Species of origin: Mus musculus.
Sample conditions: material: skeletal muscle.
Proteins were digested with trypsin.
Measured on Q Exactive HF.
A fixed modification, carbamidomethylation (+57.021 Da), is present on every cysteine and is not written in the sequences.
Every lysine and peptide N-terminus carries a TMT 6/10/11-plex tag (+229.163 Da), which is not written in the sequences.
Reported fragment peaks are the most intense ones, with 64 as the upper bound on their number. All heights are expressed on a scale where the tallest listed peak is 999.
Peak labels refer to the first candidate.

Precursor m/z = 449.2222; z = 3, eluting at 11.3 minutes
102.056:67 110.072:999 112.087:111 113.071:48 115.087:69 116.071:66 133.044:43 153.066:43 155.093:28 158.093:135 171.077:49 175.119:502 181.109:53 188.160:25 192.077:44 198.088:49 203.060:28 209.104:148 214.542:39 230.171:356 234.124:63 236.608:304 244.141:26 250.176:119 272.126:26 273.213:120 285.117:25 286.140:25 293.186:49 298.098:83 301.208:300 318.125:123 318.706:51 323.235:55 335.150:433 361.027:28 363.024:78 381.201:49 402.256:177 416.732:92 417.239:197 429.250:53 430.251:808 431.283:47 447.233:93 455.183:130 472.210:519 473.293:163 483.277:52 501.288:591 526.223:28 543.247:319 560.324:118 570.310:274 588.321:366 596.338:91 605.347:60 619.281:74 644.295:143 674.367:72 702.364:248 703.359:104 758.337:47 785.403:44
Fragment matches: y1 175.12, y2 335.15, y3 472.21, y3^2+ 236.61, y4 543.25, y4^2+ 272.13, y5 644.30, y6 758.34, b1 301.21, b2 430.25, b3 501.29, b4 588.32, b5 702.36, y1-NH3 158.09, y2-NH3 318.13, y3-NH3 455.18, y4-NH3 526.22, b3-H2O 483.28, b4-H2O 570.31, b6-H2O 785.40, a1 273.21, a2 402.26, a3 473.29, a4 560.32, a5 674.37, int(AH-CO) 181.11, int(AH) 209.10, int(HC) 298.10, Imm-E 102.06, Imm-H 110.07, Imm-R-NH3 112.09, Imm-C(cam) 133.04, intact tag 230.17
Assignment: AEASNTAHCR
ID confidence: 0.99
Chemical formula: C50[13C]4H89N18[15N]O19S | Calculated mass: 1344.6407 Da | Intensity explained: 81% | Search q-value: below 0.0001 | Source protein: Ankyrin repeat and LEM domain-containing protein 2 (Ankle2, Q6P1H6) | Protein's organism: Mus musculus | Neutral mass: 1344.645 Da